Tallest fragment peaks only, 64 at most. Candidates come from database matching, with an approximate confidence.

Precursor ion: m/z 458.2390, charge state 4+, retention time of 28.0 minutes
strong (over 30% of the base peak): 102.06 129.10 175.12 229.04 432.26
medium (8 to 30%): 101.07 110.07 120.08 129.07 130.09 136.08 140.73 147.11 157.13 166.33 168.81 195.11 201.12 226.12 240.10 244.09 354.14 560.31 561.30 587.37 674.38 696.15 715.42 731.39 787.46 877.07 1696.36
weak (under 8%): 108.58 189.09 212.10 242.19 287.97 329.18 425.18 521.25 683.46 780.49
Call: QQDANKETQLLEKER 0.90
Mods: none
Calculated monoisotopic mass: 1828.9279 Da
Error: -0.6 ppm
Share of listed intensity explained: 31%
Bond coverage: 5 of 14
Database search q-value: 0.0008
Protein: MAP7 domain-containing protein 3 (MAP7D3, Q8IWC1)
Position in protein: 82-96
Observed mass: 1828.927 Da
Annotated peaks:
- a1, 101.07
- Imm-E, 102.06
- y1, 175.12
- b2-NH3, 240.10
- y5-NH3²⁺, 329.18
- b3-H2O, 354.14
- b4-H2O, 425.18
- y3, 432.26
- y4, 561.30
- y5, 674.38
- y6, 787.46

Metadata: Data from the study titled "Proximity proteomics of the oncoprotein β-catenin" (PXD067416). Material from Homo sapiens was analysed. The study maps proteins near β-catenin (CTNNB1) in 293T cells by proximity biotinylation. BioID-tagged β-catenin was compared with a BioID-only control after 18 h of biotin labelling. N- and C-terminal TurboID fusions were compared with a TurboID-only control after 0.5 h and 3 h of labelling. Sample conditions: strain: HEK293T; material: cells, streptavidin pull-down of biotinylated proteins; treatment: biotin; dose: 500 µM biotin; time: 3 h biotin labelling; medium: DMEM with 10% fetal bovine serum. Protease for the digest: trypsin. Instrument: LTQ Orbitrap Velos, HCD.